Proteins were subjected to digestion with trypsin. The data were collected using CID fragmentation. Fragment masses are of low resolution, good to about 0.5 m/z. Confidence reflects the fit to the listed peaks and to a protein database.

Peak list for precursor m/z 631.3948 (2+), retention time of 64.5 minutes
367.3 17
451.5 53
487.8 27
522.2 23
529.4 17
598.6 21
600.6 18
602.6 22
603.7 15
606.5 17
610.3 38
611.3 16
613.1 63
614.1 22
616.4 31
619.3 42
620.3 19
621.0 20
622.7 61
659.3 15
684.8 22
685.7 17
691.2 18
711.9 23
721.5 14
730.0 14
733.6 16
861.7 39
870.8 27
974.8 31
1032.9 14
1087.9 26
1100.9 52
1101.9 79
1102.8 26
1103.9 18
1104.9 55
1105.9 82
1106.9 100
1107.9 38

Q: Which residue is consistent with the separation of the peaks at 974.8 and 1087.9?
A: It works out to 113.1, which fits leucine or isoleucine (L/I) (residue mass 113.1).

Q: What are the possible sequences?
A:
- (tmtpro)-SIEVQLLR (0.95)

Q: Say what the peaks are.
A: 529.4 [y4] | 606.5 [a3] | 622.7 [prec-18^2] | 733.6 [b4] | 861.7 [b5] | 870.8 [y7] | 974.8 [b6] | 1087.9 [b7]

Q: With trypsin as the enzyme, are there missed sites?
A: There are none.

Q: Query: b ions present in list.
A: b4, b5, b6 and b7.